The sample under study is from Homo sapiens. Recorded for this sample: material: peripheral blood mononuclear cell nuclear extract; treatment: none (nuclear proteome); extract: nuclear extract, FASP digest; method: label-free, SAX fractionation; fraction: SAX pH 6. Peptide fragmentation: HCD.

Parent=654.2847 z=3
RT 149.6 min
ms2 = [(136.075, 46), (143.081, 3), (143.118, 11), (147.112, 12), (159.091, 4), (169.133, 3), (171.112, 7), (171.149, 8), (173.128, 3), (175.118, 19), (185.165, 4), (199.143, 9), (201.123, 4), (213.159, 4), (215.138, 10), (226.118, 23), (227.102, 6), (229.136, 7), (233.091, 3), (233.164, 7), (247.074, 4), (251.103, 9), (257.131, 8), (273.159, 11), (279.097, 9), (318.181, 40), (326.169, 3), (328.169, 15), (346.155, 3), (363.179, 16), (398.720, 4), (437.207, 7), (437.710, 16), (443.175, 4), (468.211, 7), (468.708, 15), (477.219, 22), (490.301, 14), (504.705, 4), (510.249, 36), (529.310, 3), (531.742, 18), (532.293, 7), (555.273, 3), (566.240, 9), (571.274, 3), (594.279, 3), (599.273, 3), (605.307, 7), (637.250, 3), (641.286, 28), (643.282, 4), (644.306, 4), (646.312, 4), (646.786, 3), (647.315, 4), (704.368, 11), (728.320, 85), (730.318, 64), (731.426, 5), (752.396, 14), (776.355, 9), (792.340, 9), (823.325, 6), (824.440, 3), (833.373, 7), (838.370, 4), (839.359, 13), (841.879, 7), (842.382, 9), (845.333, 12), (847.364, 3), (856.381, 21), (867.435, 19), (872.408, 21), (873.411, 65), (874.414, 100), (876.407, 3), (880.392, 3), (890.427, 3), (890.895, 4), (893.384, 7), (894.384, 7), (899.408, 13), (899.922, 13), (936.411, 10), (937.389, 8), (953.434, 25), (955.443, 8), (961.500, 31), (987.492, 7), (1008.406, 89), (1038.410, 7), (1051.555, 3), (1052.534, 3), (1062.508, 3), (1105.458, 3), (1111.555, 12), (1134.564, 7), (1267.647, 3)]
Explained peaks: {"y1 +R": 175.118, "y3 +GM": 363.179, "y4 +F": 510.249, "y5 +M": 641.286, "y6 +S": 728.320, "y7 +Q": 856.381, "y8 +P": 953.434, "y8++": 477.219, "y13++": 776.355, "y14++ +M": 841.879, "b2 +YD": 279.097, "b4 +MR": 566.240, "b6 +PE": 792.340, "b7 +T": 893.384, "b8 +D": 1008.406, "b8++": 504.705, "b9 +P": 1105.458, "y3-NH3": 346.155, "y7-H2O": 838.370, "y7-NH3": 839.359, "y8-NH3": 936.411, "y8-H2O++": 468.211, "y8-NH3++": 468.708, "a2": 251.103, "int(PETD)": 443.175, "imm(Y)": 136.075, "y14++ isotope": 842.382, "b7 isotope": 894.384}
Best hit: YDMRPETDPQSMFGMR 99%
PTMs: none; Cleavages seen: 12 of 15; Protein: Nuclear pore complex protein Nup205 (NUP205, Q92621); Residues: 1588-1603; Protein's organism: Homo sapiens; Precursor neutral mass: 1959.832 Da; Stretches of unproven order: Y1-D2, P5-E6, G14-M15